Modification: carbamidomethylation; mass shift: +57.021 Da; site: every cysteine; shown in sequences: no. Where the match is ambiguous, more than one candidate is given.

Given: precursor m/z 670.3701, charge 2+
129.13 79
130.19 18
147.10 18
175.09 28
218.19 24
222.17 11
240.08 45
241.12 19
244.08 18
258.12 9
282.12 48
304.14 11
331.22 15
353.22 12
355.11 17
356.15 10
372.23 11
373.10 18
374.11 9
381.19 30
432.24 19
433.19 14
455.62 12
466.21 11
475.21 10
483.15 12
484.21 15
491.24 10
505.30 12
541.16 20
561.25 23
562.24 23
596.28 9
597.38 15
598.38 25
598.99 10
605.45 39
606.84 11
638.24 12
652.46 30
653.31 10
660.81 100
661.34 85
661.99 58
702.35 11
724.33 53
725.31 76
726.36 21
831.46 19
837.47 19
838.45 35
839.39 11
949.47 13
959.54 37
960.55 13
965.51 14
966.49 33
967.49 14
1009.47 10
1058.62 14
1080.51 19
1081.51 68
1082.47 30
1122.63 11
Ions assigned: [(147.10, "y(1)"), (218.19, "y(2)"), (331.22, "y(3)"), (702.35, "y(7)"), (831.46, "y(8)"), (959.54, "y(9)"), (1058.62, "y(10)"), (282.12, "b(3)"), (381.19, "b(4)"), (638.24, "b(6)"), (725.31, "b(7)"), (1009.47, "b(10)"), (1122.63, "b(11)"), (129.13, "y(1)-H2O"), (491.24, "b(5)-H2O"), (353.22, "a(4)"), (597.38, "y(6)-H2O or b(12)++"), (598.38, "y(6)-NH3 or y(11)++"), (661.34, "precursor-H2O++"), (726.36, "b(7) M+1"), (960.55, "y(9) M+1")]
Putative peptide: SGHVKESGQVLAK
ID confidence: near certain
PTMs: none
Elemental formula: C57H98N18O19
Precursor mass error: +0.1 ppm
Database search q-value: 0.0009
Organism: Homo sapiens
Observed mass: 1338.726 Da

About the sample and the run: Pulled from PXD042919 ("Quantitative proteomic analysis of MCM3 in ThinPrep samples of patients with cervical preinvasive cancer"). Derived from Homo sapiens. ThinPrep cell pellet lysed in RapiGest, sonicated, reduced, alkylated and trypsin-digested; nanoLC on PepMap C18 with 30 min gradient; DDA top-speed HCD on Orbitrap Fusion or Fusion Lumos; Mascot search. Conditions of this sample: material: cervical cytology cells (ThinPrep liquid-based sample); method: Orbitrap Fusion Lumos, DDA. The peptides come from proteins digested with trypsin. The fragment scans are low resolution (about ±0.5 m/z).